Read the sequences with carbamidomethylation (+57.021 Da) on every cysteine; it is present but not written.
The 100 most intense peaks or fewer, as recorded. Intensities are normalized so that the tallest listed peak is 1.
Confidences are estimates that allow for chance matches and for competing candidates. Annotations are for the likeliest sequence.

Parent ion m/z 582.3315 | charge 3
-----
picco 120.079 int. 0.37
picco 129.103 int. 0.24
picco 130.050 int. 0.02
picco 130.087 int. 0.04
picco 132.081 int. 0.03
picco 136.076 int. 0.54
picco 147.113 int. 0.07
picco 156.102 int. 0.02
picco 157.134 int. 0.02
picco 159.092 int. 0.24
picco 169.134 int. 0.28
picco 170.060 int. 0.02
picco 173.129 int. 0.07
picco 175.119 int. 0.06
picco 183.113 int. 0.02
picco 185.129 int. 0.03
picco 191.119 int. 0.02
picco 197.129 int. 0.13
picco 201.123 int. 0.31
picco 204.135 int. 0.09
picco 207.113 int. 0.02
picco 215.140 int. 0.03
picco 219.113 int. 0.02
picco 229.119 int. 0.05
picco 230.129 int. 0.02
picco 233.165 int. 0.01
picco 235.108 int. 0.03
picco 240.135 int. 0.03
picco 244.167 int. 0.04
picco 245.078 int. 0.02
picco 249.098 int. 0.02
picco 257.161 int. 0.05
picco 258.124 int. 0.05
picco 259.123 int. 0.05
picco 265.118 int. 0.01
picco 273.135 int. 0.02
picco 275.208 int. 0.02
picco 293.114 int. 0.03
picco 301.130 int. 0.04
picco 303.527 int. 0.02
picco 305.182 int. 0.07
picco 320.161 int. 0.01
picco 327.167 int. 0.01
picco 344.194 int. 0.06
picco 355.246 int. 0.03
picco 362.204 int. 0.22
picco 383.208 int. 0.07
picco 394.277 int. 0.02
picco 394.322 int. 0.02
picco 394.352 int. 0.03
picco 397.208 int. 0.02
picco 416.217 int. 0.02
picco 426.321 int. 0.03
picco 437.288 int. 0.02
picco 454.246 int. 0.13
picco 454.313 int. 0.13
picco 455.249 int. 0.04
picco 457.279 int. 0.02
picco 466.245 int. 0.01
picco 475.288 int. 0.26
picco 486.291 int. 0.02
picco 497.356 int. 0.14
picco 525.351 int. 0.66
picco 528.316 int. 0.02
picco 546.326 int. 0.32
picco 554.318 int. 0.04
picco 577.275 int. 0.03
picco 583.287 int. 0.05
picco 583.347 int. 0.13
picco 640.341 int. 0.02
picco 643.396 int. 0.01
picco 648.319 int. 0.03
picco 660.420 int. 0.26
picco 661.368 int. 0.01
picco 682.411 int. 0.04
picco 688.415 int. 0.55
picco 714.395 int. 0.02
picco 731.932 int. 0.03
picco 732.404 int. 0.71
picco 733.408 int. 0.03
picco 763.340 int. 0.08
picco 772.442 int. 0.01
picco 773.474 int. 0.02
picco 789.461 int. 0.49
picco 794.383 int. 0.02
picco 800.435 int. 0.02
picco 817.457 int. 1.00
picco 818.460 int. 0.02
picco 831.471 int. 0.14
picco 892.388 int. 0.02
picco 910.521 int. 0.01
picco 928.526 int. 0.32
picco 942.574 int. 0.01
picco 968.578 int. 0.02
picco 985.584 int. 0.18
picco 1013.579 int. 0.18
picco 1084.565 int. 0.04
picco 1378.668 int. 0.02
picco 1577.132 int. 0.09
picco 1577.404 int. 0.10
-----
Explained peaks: 147.11 [y_1 +K], 204.14 [y_2 +G], 305.18 [y_3 +T], 362.20 [y_4 +G], 475.29 [y_5 +I], 546.33 [y_6 +A], 732.40 [y_7 +W], 831.47 [y_8 +V], 928.53 [y_9 +P], 355.25 [b_3 +RVV], 454.31 [b_4 +V], 525.35 [b_5 +A], 688.42 [b_6 +Y], 817.46 [b_7 +E], 1013.58 [b_9 +PV], 129.10 [y_1-H2O], 130.09 [y_1-NH3], 344.19 [y_4-H2O], 457.28 [y_5-H2O], 528.32 [y_6-H2O], 714.40 [y_7-H2O], 910.52 [y_9-H2O], 120.08 [b_2-NH3++], 437.29 [b_4-NH3], 800.44 [b_7-NH3], 426.32 [a_4], 497.36 [a_5], 660.42 [a_6], 789.46 [a_7], 985.58 [a_9], 157.13 [internal AI-CO], 169.13 [internal PV-CO], 185.13 [internal AI], 197.13 [internal PV], 207.11 [internal AY-CO], 230.13 [internal WA-CO], 235.11 [internal AY], 258.12 [internal WA], 265.12 [internal YE-CO], 293.11 [internal YE], 383.21 [internal PVW], 454.25 [internal PVWA], 136.08 [imm. Y], 159.09 [imm. W], 455.25 [internal PVWA isotope], 733.41 [y_7 isotope], 818.46 [b_7 isotope]
Putative IDs:
* RVVVAYEPVWAIGTGK (0.99)
Modified residues: none
Calculated monoisotopic mass: 1743.9672 Da
Order not shown by the fragments: R1-V3

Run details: Organism of origin: Schistosoma mansoni. Conditions of this sample: material: esophageal fragment; time: adult, 45 days after mouse infection. For digestion, trypsin was used.